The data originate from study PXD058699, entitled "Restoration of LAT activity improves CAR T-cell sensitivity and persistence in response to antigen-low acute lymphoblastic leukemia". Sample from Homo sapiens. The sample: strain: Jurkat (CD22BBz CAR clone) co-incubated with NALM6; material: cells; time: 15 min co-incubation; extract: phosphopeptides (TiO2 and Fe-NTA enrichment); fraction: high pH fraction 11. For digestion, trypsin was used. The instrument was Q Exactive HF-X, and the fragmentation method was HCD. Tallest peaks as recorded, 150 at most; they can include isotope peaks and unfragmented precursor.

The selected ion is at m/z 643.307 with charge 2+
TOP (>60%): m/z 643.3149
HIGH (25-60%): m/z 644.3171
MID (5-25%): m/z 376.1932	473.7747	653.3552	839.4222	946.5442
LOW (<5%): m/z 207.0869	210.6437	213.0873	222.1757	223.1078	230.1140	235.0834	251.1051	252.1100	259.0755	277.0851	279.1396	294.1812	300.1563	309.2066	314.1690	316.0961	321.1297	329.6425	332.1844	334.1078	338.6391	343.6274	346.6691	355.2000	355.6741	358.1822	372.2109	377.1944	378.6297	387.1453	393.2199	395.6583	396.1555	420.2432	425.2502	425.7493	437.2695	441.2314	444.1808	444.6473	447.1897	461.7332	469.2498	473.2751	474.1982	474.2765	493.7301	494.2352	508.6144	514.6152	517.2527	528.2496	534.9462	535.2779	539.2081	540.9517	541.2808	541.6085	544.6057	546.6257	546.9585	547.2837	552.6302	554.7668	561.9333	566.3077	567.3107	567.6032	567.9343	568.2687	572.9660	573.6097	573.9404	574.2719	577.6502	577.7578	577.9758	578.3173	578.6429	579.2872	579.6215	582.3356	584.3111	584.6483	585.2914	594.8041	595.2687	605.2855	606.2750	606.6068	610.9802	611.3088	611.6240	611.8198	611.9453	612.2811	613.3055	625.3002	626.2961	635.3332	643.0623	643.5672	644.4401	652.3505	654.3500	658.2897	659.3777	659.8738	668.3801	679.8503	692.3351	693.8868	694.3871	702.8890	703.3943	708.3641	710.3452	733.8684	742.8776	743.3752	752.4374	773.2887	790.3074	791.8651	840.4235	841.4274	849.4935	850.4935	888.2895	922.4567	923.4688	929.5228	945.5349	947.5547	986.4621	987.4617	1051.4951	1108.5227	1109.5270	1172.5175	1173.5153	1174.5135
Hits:
* LGEM[Oxidation]WSEQSAK[Label:2H(4)] (confidence 85%)
Modified residues: oxidation on M4 and a SILAC label on K11 | Molecular formula: C54H80[2H]4N14O20S | Theoretical neutral mass: 1284.5958 Da | Order not shown by the fragments: G2-E3, W5-S6, A10-K11
Assignments: 222.1757 = y2+ | 300.1563 = b3+ | 309.2066 = y3+ | 420.2432 = y4-NH3+ | 437.2695 = y4+ | 447.1897 = b4+ | 461.7332 = y8-CH4SO++ | 493.7301 = y8++ | 494.2352 = y8++ M+1 | 566.3077 = y5+ | 567.3107 = y5+ M+1 | 577.7578 = y10-H2O++ | 611.3088 = precursor-CH4SO++ | 635.3332 = y6-H2O+ | 839.4222 = y7+ | 840.4235 = y7+ M+1 | 841.4274 = y7+ M+2 | 922.4567 = y8-CH4SO+ | 986.4621 = y8+ | 987.4617 = y8+ M+1 | 1051.4951 = y9-CH4SO+ | 1108.5227 = y10-CH4SO+ | 1109.5270 = y10-CH4SO+ M+1 | 1172.5175 = y10+ | 1173.5153 = y10+ M+1 | 1174.5135 = y10+ M+2